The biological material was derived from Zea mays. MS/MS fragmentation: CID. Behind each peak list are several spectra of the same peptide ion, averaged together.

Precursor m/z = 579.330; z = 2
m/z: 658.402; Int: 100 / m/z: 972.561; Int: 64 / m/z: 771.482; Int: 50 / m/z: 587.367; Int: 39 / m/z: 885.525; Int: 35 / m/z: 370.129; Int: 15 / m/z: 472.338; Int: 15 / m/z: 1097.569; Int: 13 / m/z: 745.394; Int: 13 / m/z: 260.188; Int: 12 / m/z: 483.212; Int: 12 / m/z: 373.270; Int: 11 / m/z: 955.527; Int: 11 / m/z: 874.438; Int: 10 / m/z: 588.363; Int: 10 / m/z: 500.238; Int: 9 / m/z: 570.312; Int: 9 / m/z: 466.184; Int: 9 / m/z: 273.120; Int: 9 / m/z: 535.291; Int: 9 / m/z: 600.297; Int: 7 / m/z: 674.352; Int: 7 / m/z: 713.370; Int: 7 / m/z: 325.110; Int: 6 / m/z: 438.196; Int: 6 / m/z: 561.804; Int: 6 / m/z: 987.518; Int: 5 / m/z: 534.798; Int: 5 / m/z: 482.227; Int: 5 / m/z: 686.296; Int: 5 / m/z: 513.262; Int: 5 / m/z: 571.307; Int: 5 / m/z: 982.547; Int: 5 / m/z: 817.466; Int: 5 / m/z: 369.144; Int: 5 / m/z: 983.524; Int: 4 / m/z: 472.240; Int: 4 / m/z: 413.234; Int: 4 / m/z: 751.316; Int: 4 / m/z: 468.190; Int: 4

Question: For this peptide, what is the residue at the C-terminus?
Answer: K (lysine).

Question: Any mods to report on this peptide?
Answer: No.

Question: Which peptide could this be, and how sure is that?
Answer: ANSNLADVILK (confidence 0.99)

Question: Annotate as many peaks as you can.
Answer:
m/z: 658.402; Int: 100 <y6+> / m/z: 972.561; Int: 64 <y9+> / m/z: 771.482; Int: 50 <y7+> / m/z: 587.367; Int: 39 <y5+> / m/z: 885.525; Int: 35 <y8+> / m/z: 370.129; Int: 15 <b4-NH3+> / m/z: 472.338; Int: 15 <y4+> / m/z: 1097.569; Int: 13 <n/a> / m/z: 745.394; Int: 13 <n/a> / m/z: 260.188; Int: 12 <y2+> / m/z: 483.212; Int: 12 <b5-NH3+> / m/z: 373.270; Int: 11 <y3+> / m/z: 955.527; Int: 11 <y9-NH3+> / m/z: 874.438; Int: 10 <n/a> / m/z: 588.363; Int: 10 <y5+ isotope> / m/z: 500.238; Int: 9 <b5+> / m/z: 570.312; Int: 9 <precursor-H2O++> / m/z: 466.184; Int: 9 <n/a> / m/z: 273.120; Int: 9 <b3+> / m/z: 535.291; Int: 9 <y10-NH3++> / m/z: 600.297; Int: 7 <n/a> / m/z: 674.352; Int: 7 <n/a> / m/z: 713.370; Int: 7 <n/a> / m/z: 325.110; Int: 6 <n/a> / m/z: 438.196; Int: 6 <n/a> / m/z: 561.804; Int: 6 <n/a> / m/z: 987.518; Int: 5 <n/a> / m/z: 534.798; Int: 5 <y10-H2O++> / m/z: 482.227; Int: 5 <b5-H2O+> / m/z: 686.296; Int: 5 <b7+> / m/z: 513.262; Int: 5 <n/a> / m/z: 571.307; Int: 5 <n/a> / m/z: 982.547; Int: 5 <n/a> / m/z: 817.466; Int: 5 <n/a> / m/z: 369.144; Int: 5 <b4-H2O+> / m/z: 983.524; Int: 4 <n/a> / m/z: 472.240; Int: 4 <a5+> / m/z: 413.234; Int: 4 <n/a> / m/z: 751.316; Int: 4 <n/a> / m/z: 468.190; Int: 4 <n/a>

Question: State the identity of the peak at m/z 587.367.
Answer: Ion y5+ is the peak at m/z 587.367: the last 5 residues (DVILK), charge 1+.

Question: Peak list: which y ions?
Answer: y2, y3, y4, y5, y6, y7, y8 and y9.

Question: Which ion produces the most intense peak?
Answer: Peak at m/z 658.402, assigned y6+: the last 6 residues (ADVILK), charge 1+.

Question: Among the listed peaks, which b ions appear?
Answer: b3, b5 and b7.